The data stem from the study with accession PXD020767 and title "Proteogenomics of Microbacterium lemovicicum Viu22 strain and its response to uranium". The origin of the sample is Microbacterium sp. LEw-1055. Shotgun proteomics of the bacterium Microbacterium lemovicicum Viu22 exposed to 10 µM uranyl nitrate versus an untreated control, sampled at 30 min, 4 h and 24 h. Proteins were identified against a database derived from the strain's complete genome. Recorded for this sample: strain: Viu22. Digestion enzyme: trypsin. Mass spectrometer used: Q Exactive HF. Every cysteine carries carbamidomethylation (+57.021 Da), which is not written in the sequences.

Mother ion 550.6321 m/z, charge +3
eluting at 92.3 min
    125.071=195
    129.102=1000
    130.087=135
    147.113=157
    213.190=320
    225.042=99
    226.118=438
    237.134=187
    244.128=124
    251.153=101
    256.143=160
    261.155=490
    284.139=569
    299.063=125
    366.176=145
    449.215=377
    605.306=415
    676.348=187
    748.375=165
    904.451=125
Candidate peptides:
* IPWVHLDIAGVGMNK | 90%
Modifications: none; Monoisotopic mass: 1648.8759 Da; Mass error: -0.9 ppm; Intensity explained: 60%; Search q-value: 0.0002; Neutral mass: 1648.874 Da
Labelled peaks: y1-H2O+ (129.102), y2+ (261.155), y6+ (605.306), y4+ (449.215), y7+ (676.348), internal-PWVHLD (748.375), y1+ (147.113), internal-HLD (366.176), y1-NH3+ (130.087), y9+ (904.451), y2-NH3+ (244.128)